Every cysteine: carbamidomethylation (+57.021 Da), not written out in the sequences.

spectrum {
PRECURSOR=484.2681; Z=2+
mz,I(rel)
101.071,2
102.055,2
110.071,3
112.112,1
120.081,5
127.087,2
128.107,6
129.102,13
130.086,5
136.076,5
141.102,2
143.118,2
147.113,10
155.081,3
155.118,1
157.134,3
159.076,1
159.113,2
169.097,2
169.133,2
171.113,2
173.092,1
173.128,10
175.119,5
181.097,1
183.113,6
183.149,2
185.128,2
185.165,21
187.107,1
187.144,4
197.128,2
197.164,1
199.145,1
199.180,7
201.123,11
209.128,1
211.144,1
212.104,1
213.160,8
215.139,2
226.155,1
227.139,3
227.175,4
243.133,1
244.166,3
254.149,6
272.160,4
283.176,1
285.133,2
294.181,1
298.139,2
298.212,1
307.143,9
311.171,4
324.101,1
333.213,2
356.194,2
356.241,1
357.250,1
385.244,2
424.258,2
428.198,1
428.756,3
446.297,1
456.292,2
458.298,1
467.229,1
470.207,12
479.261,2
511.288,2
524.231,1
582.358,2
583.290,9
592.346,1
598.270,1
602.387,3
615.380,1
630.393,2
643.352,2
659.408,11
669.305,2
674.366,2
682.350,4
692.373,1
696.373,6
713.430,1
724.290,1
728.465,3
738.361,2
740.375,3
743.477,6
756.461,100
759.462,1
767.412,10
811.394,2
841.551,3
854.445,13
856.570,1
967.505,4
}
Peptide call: LSALIYCK [high, 99%]
PTMs: only the fixed ones
Calculated mass: 966.5208 Da
Mass error: +0.8 ppm
Share of listed intensity explained: 31%
Cleavages seen: 7 of 7
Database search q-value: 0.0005
Measured neutral mass: 966.522 Da
Residues whose order the peaks leave open: none
Assignments:
129.102,y1-H2O
130.086,y1-NH3
136.076,immonium Y
147.113,y1
173.128,a2
183.113,b2-H2O
201.123,b2
244.166,a3
254.149,b3-H2O
272.160,b3
298.212,int ALI
307.143,y2
357.250,a4
385.244,b4
470.207,y3
583.290,y4
696.373,y5
767.412,y6
854.445,y7

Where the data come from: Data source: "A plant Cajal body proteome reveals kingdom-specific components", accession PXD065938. The sample derives from Nicotiana benthamiana. Recorded for this sample: material: leaf nuclear fractions and isolated Cajal bodies; extract: fluorescence-activated sorted nuclei and particles, crosslink reversed; method: label-free, Orbitrap Exploris 480, top20 HCD; pooled peak list. Protease used: trypsin. Where isotope peaks gave a fragment's charge, it was converted to its singly charged m/z.